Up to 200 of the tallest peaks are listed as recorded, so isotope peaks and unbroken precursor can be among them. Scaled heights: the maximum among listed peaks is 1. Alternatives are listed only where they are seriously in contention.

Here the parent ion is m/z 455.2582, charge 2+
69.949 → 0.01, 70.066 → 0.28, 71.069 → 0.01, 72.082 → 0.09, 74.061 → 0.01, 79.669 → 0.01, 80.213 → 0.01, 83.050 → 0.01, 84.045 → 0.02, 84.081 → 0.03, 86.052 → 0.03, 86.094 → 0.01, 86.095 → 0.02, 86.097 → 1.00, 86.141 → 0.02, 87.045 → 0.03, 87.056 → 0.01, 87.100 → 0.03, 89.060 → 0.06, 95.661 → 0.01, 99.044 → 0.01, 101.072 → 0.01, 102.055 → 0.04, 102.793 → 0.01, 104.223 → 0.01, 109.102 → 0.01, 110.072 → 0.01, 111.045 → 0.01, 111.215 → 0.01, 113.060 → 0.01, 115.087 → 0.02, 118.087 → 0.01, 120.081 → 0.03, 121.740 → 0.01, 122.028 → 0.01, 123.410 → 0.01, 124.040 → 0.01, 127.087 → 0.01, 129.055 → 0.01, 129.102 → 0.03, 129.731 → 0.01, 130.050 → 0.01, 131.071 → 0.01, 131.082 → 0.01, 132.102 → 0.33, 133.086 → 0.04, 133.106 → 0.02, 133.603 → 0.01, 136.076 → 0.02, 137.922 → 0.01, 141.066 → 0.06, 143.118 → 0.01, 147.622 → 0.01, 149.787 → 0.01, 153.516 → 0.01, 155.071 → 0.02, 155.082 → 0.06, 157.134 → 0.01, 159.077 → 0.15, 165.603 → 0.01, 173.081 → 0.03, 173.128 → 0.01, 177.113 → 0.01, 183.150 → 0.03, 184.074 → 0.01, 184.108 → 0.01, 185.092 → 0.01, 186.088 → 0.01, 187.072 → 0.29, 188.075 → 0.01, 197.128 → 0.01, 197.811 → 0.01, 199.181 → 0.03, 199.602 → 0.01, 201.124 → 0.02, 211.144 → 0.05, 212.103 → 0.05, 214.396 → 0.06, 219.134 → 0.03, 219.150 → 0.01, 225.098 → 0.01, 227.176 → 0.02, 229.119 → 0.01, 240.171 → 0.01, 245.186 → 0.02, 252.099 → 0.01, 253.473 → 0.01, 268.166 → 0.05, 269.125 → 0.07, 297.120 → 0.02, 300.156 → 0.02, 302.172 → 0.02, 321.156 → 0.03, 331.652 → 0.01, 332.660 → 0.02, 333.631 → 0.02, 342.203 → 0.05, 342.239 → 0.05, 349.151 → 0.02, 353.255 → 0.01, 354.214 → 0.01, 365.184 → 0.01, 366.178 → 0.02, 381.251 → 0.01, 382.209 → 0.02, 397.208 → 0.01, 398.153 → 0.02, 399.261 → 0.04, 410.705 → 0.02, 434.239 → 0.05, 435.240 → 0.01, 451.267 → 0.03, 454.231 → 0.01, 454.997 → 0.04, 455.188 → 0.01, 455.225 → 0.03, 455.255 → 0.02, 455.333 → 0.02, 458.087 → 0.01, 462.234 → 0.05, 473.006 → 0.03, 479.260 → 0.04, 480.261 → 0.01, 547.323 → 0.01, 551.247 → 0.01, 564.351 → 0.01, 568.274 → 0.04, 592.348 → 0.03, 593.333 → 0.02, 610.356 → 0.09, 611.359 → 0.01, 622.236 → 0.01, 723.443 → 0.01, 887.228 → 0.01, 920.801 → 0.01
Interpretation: GELPNGPLL, 0.99
PTMs: none; Bond coverage: 7 of 8; Protein: Tubby-related protein 4 (TULP4, Q9NRJ4); Residues: 311-319; Protein's organism: Homo sapiens; Neutral mass: 908.502 Da
Identified fragments:
* 70.066 = immonium P
* 71.069 = immonium P 13C
* 84.045 = immonium E-H2O
* 86.097 = immonium L/I
* 87.056 = immonium N
* 102.055 = immonium E
* 127.087 = int GP-CO
* 132.102 = y1
* 133.106 = y1 13C
* 155.082 = int GP
* 159.077 = a2
* 183.150 = int LP-CO
* 184.108 = int PN-CO
* 187.072 = b2
* 188.075 = b2 13C
* 211.144 = int LP
* 212.103 = int PN
* 227.176 = y2-H2O
* 245.186 = y2
* 268.166 = int GPL
* 269.125 = int PNG
* 300.156 = b3
* 342.239 = y3
* 366.178 = int PNGP
* 381.251 = y4-H2O
* 382.209 = int LPNG
* 397.208 = b4
* 399.261 = y4
* 454.231 = int ELPN
* 455.255 = precursor++
* 479.260 = int PNGPL
* 480.261 = int PNGPL 13C
* 551.247 = b6-NH3
* 568.274 = b6
* 593.333 = y6-NH3
* 610.356 = y6
* 611.359 = y6 13C
* 723.443 = y7

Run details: In terms of species, the sample is from Homo sapiens. Sample details: strain: HAP1; material: cultured cells; extract: HLA class I immunopeptides (W6/32 immunoprecipitation). The workflow contained no protease digestion step. The instrument in this experiment was Q Exactive HF; ions were fragmented by HCD.